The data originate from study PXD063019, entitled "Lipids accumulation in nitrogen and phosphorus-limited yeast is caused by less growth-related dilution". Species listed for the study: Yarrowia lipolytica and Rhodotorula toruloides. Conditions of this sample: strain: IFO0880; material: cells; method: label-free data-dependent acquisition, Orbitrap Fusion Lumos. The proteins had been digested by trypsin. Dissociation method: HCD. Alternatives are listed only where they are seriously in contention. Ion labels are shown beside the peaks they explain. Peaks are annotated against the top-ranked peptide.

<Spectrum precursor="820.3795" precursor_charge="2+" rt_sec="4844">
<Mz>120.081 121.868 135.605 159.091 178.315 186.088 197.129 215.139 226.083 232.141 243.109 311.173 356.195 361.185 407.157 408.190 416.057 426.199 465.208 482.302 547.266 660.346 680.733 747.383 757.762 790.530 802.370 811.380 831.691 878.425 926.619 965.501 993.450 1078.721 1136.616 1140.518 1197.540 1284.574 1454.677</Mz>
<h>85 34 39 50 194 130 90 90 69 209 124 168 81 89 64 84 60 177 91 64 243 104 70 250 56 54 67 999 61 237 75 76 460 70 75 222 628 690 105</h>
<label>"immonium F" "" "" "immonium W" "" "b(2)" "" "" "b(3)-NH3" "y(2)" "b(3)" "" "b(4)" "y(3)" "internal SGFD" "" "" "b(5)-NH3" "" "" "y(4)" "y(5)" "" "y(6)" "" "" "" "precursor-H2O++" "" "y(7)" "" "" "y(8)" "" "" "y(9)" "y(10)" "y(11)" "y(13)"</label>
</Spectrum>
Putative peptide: QGGLSGFDMSLWEGR
Chance of being right: 99%
Elemental formula: C71H106N20O23S
Backbone bonds with an ion: 12 of 14
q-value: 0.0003
Precursor neutral mass: 1638.744 Da
Residues whose order the peaks leave open: Q1-G2, G14-R15